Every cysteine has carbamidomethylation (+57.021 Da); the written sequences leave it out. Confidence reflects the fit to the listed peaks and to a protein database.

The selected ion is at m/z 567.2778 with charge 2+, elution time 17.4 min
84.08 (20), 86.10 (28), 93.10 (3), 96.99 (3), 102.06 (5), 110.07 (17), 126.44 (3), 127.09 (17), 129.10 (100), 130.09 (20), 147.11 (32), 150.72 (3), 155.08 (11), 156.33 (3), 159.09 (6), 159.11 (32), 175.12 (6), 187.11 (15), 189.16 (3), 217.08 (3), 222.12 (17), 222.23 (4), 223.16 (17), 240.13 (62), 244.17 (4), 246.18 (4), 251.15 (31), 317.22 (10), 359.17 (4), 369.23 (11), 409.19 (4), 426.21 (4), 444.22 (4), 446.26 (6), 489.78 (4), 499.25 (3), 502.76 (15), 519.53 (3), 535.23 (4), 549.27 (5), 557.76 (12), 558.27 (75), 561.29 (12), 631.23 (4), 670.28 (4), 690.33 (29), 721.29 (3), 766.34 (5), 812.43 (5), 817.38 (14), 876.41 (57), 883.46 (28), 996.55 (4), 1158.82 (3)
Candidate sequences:
- EKWEDEAVK (firm)
Calculated mass: 1132.5401 Da
Mass error: +0.9 ppm
Bonds covered: 8 of 8
From protein: Enolase-phosphatase E1 (PSYICH_LOCUS10819, A0A9P0GIT0)
Species: Psylliodes chrysocephalus
Measured neutral mass: 1132.541 Da
Annotation:
- 147.11: y1
- 246.18: y2
- 317.22: y3
- 446.26: y4
- 561.29: y5
- 690.33: y6
- 876.41: y7
- 502.76: y8++
- 444.22: b3
- 129.10: y1-H2O
- 130.09: y1-NH3
- 240.13: b2-H2O
- 426.21: b3-H2O
- 670.28: b5-H2O
- 102.06: a1
- 558.27: p-H2O++
- 84.08: K-NH3 immonium
- 159.09: W immonium

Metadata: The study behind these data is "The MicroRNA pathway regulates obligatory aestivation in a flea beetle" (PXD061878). Source organism: Psylliodes chrysocephalus. Sample conditions: material: whole body, adult females (pool of 4). Protease used: trypsin. Mass spectrometer: Q Exactive. Fragmentation method: HCD.